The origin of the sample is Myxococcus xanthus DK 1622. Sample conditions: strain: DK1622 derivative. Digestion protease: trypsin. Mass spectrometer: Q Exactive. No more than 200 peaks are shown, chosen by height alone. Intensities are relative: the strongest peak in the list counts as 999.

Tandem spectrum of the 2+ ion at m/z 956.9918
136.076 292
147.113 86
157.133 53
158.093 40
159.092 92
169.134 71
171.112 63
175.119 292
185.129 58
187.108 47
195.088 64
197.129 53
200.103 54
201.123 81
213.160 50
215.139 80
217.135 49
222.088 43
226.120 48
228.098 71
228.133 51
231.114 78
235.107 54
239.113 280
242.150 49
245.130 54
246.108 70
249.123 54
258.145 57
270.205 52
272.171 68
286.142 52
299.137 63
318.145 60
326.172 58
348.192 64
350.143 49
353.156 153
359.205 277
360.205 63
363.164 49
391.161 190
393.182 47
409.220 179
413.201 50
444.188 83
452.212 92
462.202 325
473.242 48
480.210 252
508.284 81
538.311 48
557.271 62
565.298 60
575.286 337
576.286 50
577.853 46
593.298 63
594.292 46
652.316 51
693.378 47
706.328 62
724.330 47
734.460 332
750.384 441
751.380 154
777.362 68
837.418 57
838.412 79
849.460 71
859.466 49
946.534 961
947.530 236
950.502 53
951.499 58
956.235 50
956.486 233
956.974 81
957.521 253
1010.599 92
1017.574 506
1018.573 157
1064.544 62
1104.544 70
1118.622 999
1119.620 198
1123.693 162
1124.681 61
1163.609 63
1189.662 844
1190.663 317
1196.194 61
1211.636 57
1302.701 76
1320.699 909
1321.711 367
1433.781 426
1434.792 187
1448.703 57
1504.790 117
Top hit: SGTYALMATAPDLLVFSR
Posterior probability: 99%
Calculated monoisotopic mass: 1911.9764 Da; Share of listed intensity explained: 66%; Protein match: PatA-like N-terminal domain-containing protein (MXAN_5196, Q1D1X4); Residues: 64-81; Species: Myxococcus xanthus; Observed mass: 1911.969 Da; Order not fixed by the main ion series: S1-T3, Y4-A5, P11-D12, F16-S17
Ion assignments:
136.076 → Y immonium
157.133 → internal AL-CO
158.093 → y1-NH3
175.119 → y1
185.129 → internal AL
213.160 → internal LV
217.135 → internal LM-CO
228.098 → b3-H2O
235.107 → internal YA
245.130 → internal LM
246.108 → b3
326.172 → internal PDL
348.192 → internal YAL
391.161 → b4-H2O
409.220 → y3
452.212 → a5
462.202 → b5-H2O
480.210 → b5
508.284 → y4
565.298 → a6
575.286 → b6-H2O
576.286 → b6-H2O M+1
593.298 → b6
706.328 → b7-H2O
724.330 → b7
734.460 → y6
777.362 → b8-H2O
946.534 → y8
947.530 → y8 M+1
1017.574 → y9
1018.573 → y9 M+1
1118.622 → y10
1119.620 → y10 M+1
1189.662 → y11
1190.663 → y11 M+1
1302.701 → y12-H2O
1320.699 → y12
1321.711 → y12 M+1
1433.781 → y13
1434.792 → y13 M+1
1504.790 → b15